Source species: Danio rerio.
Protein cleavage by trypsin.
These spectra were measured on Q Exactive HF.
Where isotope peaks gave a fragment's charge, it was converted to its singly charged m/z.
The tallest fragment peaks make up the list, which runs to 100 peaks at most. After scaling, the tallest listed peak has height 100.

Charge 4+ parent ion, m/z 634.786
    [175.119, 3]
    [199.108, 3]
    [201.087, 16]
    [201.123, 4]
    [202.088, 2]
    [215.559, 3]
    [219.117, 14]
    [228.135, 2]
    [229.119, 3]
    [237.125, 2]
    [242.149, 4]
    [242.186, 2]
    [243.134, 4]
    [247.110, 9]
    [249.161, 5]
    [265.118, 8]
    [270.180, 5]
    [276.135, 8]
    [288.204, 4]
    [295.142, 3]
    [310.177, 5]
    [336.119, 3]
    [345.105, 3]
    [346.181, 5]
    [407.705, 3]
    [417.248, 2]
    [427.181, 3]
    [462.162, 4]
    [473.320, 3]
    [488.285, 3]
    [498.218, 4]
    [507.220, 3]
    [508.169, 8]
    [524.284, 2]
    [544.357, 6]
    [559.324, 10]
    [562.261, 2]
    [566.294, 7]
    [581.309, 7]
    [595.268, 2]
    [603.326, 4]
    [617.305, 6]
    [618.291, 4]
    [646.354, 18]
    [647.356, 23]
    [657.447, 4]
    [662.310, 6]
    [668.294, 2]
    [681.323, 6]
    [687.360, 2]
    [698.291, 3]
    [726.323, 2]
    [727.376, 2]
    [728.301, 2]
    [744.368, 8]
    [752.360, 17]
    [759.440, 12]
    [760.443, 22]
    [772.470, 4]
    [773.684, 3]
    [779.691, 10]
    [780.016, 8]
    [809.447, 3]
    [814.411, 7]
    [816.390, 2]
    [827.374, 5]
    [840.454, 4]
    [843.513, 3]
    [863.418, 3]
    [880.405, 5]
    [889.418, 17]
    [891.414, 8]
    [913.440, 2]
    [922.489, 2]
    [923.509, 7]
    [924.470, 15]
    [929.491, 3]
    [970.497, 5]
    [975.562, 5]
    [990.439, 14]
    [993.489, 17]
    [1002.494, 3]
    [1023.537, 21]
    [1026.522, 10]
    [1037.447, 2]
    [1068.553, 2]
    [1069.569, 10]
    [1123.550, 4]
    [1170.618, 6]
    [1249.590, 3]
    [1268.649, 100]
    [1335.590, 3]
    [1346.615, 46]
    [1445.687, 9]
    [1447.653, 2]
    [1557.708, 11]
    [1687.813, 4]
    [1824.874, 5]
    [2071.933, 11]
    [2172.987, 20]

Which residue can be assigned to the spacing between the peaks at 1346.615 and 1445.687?
The separation is 99.072, consistent with valine (V) at residue mass 99.068.

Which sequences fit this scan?
#1 AEYTSC[+57.0215]HLEVPSC[+57.0215]LHADAGQYK	0.99

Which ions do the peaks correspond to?
y2	310.18
y5	566.29
y6	681.32
y7	752.36
y8	889.42
y9	1002.49
y12	1346.62
y13	1445.69
y15	1687.81
y16	1824.87
y17+++	662.31
y18	2071.93
y19	2172.99
b2	201.09
y14-NH3	1557.71
int(SC[+57.0215]HL)	498.22
int(PSC[+57.0215]LH)	595.27

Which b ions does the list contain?
b2.